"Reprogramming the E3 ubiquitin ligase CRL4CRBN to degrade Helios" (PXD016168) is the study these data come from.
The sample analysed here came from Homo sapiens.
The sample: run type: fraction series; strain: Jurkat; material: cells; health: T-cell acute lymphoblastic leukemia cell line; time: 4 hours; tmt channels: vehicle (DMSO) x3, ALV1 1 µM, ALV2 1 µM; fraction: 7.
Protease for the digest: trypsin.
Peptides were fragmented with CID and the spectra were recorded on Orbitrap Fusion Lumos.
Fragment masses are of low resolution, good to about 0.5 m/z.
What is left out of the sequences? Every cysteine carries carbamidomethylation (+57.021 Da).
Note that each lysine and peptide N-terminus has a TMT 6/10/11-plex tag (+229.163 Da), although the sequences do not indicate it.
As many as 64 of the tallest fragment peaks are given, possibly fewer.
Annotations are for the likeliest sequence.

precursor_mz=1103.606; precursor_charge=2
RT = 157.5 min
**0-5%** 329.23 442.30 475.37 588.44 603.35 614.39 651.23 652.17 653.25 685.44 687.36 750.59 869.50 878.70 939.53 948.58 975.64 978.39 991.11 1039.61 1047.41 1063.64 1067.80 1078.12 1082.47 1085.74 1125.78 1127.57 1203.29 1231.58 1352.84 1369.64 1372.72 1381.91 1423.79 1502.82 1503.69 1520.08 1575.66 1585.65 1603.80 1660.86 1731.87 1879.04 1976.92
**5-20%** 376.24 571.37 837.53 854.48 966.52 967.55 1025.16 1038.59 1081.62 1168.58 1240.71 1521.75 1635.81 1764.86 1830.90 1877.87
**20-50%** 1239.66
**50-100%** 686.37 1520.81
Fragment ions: y1 (376.24), y2 (475.37), y4 (603.35), y5 (750.59), y6 (837.53), y7 (966.52), y8 (1081.62), y9 (1168.58), y10 (1239.66), y11 (1352.84), y12 (1423.79), y13 (1520.81), y14 (1635.81), y15 (1764.86), y16 (1877.87), b1 (329.23), b2 (442.30), b3 (571.37), b4 (686.37), b6 (854.48), b7 (967.55), b8 (1038.59), b11 (1369.64), b13 (1603.80), b14 (1660.86), b15 (1731.87), b16 (1830.90), y7-H2O (948.58), y8-H2O (1063.64), y13-H2O (1502.82), b4 13C (687.36), b8 13C (1039.61), y8 13C (1082.47), y13 13C (1521.75), y16 13C (1879.04)
Candidate peptides:
1) VLEDPAIASDESFGAVK | almost certain, 99%
Chemical formula: C93[13C]8H162N20[15N]2O32
Monoisotopic mass: 2205.1935 Da
Cleavages seen: 16 of 16
From protein: NAD kinase (NADK, O95544)
Residues: 142-158
Observed mass: 2205.197 Da
Order not shown by the fragments: none